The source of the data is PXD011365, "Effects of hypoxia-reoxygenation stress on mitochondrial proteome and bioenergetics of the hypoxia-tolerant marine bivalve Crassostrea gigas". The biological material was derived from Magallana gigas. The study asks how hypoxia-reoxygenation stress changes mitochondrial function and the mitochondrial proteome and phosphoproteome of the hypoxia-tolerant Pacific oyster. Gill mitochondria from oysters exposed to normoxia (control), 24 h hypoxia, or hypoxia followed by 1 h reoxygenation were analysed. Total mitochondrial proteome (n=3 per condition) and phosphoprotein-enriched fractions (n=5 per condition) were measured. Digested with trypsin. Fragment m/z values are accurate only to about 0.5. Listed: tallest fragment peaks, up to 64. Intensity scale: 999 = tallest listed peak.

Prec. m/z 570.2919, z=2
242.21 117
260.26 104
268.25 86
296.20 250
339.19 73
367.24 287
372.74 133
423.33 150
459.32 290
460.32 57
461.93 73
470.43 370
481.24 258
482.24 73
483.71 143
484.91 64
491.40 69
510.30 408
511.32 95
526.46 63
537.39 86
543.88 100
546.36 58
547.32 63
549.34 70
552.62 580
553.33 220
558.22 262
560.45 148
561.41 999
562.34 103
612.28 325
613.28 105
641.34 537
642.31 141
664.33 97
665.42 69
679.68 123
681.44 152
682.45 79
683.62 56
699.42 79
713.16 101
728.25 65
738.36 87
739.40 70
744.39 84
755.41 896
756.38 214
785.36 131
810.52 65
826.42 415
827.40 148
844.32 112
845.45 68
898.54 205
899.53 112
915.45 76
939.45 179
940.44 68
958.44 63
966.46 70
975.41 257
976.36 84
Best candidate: EALANMSYLK (confidence 0.99)
PTMs: none
Theoretical neutral mass: 1138.5692 Da
Mass error: +0.0 ppm
Backbone bonds with an ion: 7 of 9
Measured neutral mass: 1138.569 Da
Ions assigned: y2-H2O+ 242.21 | y2+ 260.26 | b3-H2O+ 296.20 | b4-H2O+ 367.24 | y3+ 423.33 | y8++ 470.43 | b5-H2O+ 481.24 | y4+ 510.30 | y4+ isotope 511.32 | precursor-H2O++ 561.41 | b6-H2O+ 612.28 | y5+ 641.34 | y5+ isotope 642.31 | b7-H2O+ 699.42 | y6-NH3+ 738.36 | y6+ 755.41 | y6+ isotope 756.38 | y7+ 826.42 | y7+ isotope 827.40 | y8+ 939.45 | y8+ isotope 940.44 | b9-H2O+ 975.41 | b9-H2O+ isotope 976.36